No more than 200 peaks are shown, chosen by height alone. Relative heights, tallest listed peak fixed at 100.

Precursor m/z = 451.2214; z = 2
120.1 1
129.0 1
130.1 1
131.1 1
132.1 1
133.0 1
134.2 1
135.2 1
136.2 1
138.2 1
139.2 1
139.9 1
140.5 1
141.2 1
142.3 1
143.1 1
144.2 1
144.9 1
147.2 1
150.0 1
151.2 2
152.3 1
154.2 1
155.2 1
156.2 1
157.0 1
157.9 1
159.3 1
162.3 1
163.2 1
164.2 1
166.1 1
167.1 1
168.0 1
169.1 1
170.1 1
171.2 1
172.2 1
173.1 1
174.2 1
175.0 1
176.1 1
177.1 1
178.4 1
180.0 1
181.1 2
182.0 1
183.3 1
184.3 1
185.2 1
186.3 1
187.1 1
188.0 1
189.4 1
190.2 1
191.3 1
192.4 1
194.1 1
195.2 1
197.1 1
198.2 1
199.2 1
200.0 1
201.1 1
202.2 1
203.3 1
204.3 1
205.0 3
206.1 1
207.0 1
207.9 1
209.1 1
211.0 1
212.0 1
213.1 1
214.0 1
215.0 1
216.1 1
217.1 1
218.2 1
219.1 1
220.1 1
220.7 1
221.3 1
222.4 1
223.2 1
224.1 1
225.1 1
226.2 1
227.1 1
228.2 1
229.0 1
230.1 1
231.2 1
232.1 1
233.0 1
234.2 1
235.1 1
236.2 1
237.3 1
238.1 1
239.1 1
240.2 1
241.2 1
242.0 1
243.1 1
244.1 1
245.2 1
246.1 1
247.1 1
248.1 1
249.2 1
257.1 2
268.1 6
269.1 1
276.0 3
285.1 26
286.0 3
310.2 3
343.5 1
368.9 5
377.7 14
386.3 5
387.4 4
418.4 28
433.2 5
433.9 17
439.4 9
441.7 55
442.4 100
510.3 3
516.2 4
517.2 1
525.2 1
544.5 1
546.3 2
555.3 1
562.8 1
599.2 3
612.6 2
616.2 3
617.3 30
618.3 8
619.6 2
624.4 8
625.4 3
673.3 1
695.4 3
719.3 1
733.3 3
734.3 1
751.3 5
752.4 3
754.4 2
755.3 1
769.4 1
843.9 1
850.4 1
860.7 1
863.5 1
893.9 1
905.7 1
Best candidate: FHTSYDK[Label:2H(4)], probability 98%
Modified residues: a SILAC label on K7
Formula: C41H52[2H]4N10O13
Precursor error: +0.3 ppm
Backbone bonds with an ion: 4 of 6
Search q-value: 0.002
Source protein: Phosphatidylinositol 5-phosphate 4-kinase type-2 alpha (PIP4K2A, P48426)
Protein's organism: Homo sapiens
Neutral mass: 900.428 Da
Residues whose order the peaks leave open: S4-D6
Peak identities: 268.1 b2-NH3, 285.1 b2, 377.7 y6(2+), 386.3 b3, 442.4 parent-H2O(2+), 516.2 y4, 517.2 y4 M+1, 599.2 y5-H2O, 617.3 y5, 618.3 y5 M+1, 733.3 b6-H2O, 734.3 b6-H2O M+1, 751.3 b6, 752.4 b6 M+1

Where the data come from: Sample source (organism): Homo sapiens. Recorded for this sample: strain: Flp-In T-REx 293; material: cells; time: 3 h induction. Digest: trypsin. The spectra were recorded on LTQ Orbitrap Elite. Fragments were measured at unit resolution, so match them within 0.5 m/z.